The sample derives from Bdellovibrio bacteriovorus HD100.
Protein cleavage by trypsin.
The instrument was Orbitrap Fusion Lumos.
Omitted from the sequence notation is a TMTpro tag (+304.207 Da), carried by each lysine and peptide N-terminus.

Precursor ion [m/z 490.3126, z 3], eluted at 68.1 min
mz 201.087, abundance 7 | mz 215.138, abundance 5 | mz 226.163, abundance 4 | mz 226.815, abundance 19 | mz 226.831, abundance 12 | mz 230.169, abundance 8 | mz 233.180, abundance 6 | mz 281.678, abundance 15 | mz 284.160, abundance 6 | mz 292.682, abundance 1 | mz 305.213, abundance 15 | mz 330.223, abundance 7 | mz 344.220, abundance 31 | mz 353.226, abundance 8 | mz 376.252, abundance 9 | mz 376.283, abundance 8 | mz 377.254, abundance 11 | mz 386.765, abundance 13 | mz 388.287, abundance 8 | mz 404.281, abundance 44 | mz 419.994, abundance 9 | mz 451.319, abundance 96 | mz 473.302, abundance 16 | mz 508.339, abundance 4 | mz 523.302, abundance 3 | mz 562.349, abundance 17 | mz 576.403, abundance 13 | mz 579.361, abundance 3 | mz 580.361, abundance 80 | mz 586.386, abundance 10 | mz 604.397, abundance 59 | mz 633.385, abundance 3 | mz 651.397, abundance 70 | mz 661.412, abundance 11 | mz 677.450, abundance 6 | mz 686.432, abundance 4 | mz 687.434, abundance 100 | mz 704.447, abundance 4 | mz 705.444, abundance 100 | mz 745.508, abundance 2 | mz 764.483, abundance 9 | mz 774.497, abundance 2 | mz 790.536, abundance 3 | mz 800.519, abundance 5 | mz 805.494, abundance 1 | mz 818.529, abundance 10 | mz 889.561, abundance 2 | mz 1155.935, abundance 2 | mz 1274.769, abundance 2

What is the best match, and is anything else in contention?
1. VSLTLAEK 0.99

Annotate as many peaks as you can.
{"451.319": "y1", "226.163": "y1²⁺", "580.361": "y2", "651.397": "y3", "764.483": "y4", "404.281": "b1", "604.397": "b3", "705.444": "b4", "818.529": "b5", "889.561": "b6", "562.349": "y2-H2O", "281.678": "y2-H2O²⁺", "633.385": "y3-H2O", "473.302": "b2-H2O", "586.386": "b3-H2O", "687.434": "b4-H2O", "800.519": "b5-H2O", "376.283": "a1", "576.403": "a3", "677.450": "a4", "790.536": "a5", "201.087": "int(AE)", "215.138": "int(LT)", "305.213": "whole tag"}